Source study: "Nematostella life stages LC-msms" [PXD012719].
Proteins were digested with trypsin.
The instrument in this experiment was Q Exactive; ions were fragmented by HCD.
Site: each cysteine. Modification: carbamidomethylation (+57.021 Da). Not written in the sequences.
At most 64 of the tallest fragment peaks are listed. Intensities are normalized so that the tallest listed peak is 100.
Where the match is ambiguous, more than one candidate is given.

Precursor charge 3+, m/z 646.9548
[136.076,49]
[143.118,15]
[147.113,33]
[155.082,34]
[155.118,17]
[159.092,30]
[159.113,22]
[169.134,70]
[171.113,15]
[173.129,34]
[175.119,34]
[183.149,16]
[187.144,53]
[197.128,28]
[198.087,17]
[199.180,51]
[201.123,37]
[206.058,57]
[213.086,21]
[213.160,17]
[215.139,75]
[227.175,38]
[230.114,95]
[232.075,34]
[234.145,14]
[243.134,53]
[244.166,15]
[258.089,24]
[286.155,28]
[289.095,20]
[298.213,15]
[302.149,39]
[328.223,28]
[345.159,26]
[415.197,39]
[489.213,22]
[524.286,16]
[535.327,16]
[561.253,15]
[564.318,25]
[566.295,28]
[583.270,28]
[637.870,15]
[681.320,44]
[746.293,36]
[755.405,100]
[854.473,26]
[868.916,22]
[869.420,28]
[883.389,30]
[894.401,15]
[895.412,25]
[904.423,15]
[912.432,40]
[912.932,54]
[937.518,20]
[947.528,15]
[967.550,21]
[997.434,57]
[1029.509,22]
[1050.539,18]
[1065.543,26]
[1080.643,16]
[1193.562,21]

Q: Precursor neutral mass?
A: A neutral mass of 1937.843 Da follows from (m/z − 1.00728) × 3.

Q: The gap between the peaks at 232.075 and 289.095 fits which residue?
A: That is a gap of 57.020, so it matches glycine (G) (residue mass 57.021).

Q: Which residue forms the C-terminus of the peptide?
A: K, lysine.

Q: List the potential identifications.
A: ACGISPCPVNGGWSDFSK
Probability correct: 0.99

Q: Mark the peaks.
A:
- 147.113: y1+
- 234.145: y2+
- 583.270: y5+
- 883.389: y8+
- 997.434: y9+
- 1193.562: y11+
- 232.075: b2+
- 289.095: b3+
- 489.213: b5+
- 746.293: b7+
- 159.092: Imm-W

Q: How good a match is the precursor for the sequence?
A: The error is +1.3 ppm, given a calculated m/z of 646.9539.

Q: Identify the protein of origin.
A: Uncharacterized protein (NEMVEDRAFT_v1g121678, A7SKI9), residues 49 to 66.